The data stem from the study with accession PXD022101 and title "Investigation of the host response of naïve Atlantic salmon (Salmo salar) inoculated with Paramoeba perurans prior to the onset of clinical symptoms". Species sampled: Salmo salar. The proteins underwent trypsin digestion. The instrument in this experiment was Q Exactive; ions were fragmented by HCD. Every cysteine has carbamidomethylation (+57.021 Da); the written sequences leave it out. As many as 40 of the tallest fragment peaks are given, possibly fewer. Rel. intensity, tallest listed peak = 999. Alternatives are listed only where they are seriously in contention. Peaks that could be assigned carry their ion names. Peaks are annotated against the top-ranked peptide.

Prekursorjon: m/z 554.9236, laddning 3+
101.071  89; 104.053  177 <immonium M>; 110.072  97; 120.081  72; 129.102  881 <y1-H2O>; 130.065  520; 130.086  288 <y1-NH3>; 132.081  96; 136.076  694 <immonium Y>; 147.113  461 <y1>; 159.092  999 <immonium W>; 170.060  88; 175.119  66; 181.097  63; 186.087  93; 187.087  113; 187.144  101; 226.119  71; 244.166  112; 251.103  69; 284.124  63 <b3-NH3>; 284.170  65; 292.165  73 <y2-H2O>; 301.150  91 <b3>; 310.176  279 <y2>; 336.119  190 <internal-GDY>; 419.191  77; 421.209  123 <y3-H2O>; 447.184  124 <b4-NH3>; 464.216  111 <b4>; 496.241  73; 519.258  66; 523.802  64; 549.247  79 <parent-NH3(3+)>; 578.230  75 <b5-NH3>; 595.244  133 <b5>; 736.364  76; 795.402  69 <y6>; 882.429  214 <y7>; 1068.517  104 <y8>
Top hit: KGDYMWSNNKEYK (99%)
Calculated mass: 1661.7508 Da; Mass error: -1.1 ppm; Matched intensity: 72%; Cleavages seen: 7 of 12; From protein: Mannose-specific lectin (LOC106597230, A0A1S3QW80); Residues: 14-26; Taxon: Salmo salar; Measured neutral mass: 1661.749 Da